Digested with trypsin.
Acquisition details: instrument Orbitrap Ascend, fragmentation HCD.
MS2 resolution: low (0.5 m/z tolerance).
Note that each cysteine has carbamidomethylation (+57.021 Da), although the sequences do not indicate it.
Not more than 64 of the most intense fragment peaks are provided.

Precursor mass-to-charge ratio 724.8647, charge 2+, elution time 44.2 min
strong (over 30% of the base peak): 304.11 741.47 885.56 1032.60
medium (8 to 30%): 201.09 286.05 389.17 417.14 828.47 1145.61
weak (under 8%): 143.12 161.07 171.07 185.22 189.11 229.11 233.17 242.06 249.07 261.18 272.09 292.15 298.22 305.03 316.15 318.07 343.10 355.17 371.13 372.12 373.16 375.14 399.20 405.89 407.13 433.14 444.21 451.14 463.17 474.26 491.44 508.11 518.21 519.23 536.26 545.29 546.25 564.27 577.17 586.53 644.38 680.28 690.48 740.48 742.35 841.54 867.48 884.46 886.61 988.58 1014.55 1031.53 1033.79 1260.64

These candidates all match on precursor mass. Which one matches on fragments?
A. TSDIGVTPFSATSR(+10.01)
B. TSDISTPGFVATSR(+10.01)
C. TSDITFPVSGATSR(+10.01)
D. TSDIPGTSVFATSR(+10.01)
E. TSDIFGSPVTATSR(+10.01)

E, that is, TSDIFGSPVTATSR(+10.01). Per candidate, the matched b and y ions number 11 for A, 11 for B, 11 for C, 12 for D and 17 for E.

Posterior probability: 99%
Annotation:
- 185.22: y1
- 272.09: y2
- 373.16: y3
- 444.21: y4
- 545.29: y5
- 644.38: y6
- 741.47: y7
- 371.13: y7^2
- 828.47: y8
- 885.56: y9
- 1032.60: y10
- 1145.61: y11
- 1260.64: y12
- 189.11: b2
- 304.11: b3
- 417.14: b4
- 564.27: b5
- 355.17: y3-H2O
- 867.48: y9-H2O
- 1014.55: y10-H2O
- 171.07: b2-H2O
- 286.05: b3-H2O
- 399.20: b4-H2O
- 161.07: a2
- 389.17: a4
- 536.26: a5
- 742.35: y7 M+1
- 886.61: y9 M+1
- 1033.79: y10 M+1